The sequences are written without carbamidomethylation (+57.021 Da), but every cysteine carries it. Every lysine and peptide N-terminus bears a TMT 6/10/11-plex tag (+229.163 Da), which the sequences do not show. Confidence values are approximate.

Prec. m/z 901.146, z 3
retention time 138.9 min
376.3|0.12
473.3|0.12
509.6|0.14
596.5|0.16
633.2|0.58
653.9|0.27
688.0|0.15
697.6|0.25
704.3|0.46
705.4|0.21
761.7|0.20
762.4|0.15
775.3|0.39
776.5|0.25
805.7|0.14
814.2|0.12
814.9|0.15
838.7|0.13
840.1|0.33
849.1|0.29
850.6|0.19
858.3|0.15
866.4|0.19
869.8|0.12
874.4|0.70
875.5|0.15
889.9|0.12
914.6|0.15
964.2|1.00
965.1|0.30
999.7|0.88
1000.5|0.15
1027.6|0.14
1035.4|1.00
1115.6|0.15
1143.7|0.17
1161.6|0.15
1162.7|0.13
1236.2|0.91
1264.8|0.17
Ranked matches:
#1 EAAHLVLLDDSFSSIVAACQLGR 99%
Molecular formula: C115[13C]4H194N31[15N]O37S
Bond coverage: 13 of 22
Taxon: Paratrimastix pyriformis
Order not shown by the fragments: E1-L5, V6-L7, L8-D9, Q20-R23
Peak identities:
ion	m/z
b5++	376.3
y4+	473.3
b9++	596.5
y5+	633.2
b10++	653.9
b11++	697.6
y6+	704.3
y6+ iso1	705.4
y7+	775.3
b13++	814.9
b14-H2O++	849.1
b14++	858.3
y16++	869.8
y8+	874.4
y8+ iso1	875.5
b15++	914.6
b16++	964.2
b17++	999.7
b18++	1035.4
b19++	1115.6
y11+	1161.6
y11+ iso1	1162.7

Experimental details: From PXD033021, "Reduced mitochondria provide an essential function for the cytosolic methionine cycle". The sample was sourced from Paratrimastix pyriformis. Sample details: material: cells; tmt channels: differential centrifugation subcellular fractions (LOPIT). Proteins were digested with trypsin. Mass spectrometer: Orbitrap Fusion. Fragmentation method: CID. MS2 resolution: low (0.5 m/z tolerance).